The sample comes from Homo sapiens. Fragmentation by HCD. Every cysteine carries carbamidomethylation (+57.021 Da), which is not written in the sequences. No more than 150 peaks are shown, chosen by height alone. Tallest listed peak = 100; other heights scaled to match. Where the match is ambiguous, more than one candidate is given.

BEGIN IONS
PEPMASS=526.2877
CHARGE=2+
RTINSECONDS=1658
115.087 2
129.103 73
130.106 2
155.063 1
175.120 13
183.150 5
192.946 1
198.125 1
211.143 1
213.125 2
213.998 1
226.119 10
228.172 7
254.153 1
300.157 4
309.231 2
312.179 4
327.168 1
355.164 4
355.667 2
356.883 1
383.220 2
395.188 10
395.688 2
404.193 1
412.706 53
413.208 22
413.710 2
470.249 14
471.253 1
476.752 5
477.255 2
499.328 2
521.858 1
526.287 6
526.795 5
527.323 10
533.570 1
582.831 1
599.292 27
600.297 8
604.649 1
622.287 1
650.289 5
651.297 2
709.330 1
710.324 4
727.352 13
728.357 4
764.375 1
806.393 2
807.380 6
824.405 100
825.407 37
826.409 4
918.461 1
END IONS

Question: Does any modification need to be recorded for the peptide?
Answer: No reportable modification.

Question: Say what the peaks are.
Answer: 175.12 (y_1), 312.18 (y_2), 383.22 (y_3), 470.25 (y_4), 599.29 (y_5), 727.35 (y_6), 824.41 (y_7), 412.71 (y_7++), 476.75 (y_8++), 228.17 (b_2), 710.32 (y_6-NH3), 806.39 (y_7-H2O), 807.38 (y_7-NH3), 404.19 (y_7-NH3++), 211.14 (b_2-NH3), 526.29 (precursor++), 198.13 (int PQ-CO), 226.12 (int PQ), 355.16 (int PQE), 650.29 (int PQESAH), 413.21 (y_7++ M+1), 413.71 (y_7++ M+2), 471.25 (y_4 M+1), 477.26 (y_8++ M+1), 600.30 (y_5 M+1), 651.30 (int PQESAH M+1), 728.36 (y_6 M+1), 825.41 (y_7 M+1), 826.41 (y_7 M+2)

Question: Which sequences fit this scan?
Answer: VKPQESAHR
Est. probability: 0.99
Alternatives: -

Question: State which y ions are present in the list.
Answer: y1, y2, y3, y4, y5, y6, y7 and y8.

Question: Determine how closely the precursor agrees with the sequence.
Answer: The calculated m/z comes out at 526.2858, for an error of +3.6 ppm.

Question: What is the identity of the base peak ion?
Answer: The peak at m/z 824.405 is the ion y_7, which here means the last 7 residues (PQESAHR), charge 1+.

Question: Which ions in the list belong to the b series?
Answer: b2.